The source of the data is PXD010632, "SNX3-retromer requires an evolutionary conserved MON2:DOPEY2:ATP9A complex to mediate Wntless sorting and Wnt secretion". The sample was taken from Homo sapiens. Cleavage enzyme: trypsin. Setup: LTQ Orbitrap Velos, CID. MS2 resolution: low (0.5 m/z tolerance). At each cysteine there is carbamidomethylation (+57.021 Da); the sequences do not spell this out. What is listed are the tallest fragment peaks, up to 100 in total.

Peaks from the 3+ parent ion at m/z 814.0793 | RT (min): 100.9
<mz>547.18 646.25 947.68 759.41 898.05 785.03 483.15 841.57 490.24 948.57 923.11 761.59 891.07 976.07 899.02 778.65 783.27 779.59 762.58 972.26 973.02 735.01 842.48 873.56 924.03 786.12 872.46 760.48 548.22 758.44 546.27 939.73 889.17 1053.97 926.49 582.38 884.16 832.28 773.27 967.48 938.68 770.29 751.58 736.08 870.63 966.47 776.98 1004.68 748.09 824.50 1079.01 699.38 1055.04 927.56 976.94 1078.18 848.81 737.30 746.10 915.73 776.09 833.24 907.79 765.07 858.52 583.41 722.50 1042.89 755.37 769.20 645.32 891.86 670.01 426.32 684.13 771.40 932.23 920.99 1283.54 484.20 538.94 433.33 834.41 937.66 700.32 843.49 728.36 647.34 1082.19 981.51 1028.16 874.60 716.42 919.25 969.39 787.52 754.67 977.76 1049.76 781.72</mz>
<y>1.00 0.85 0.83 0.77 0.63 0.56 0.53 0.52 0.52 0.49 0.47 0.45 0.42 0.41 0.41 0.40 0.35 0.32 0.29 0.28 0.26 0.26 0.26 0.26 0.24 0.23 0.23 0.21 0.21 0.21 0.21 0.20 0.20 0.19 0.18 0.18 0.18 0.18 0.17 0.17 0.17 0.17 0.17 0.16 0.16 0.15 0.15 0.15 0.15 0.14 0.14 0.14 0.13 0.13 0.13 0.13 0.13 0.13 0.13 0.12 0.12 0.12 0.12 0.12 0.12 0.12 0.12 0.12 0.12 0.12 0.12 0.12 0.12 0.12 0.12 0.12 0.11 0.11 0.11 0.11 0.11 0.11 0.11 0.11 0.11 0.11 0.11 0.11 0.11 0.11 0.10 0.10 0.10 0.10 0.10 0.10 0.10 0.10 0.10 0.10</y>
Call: AMQDAEVSK(+8)SDIGEVILVGGM(ox)TR(+10)
Estimated probability: 99%
PTMs: a heavy SILAC label on K9, oxidation on M21 and a heavy SILAC label on R23
Molecular formula: C88[13C]12H172N22[15N]6O37S2
Explained intensity: 34%
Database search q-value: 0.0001
Source protein: Stress-70 protein, mitochondrial (HSPA9, P38646)
Location: 369-391
Neutral mass: 2439.216 Da
Ions assigned: 433.33 is y3; 490.24 is y4; 547.18 is y5; 759.41 is y7; 872.46 is y8; 832.28 is b8; 1283.54 is b12; 785.03 is b15(2+); 841.57 is b16(2+); 947.68 is b18(2+); 976.07 is b19(2+); 1004.68 is b20(2+); 1078.18 is b21(2+); 646.25 is b6 or y6; 898.05 is y17(2+) or b17(2+); 548.22 is y5 isotope; 760.48 is y7 isotope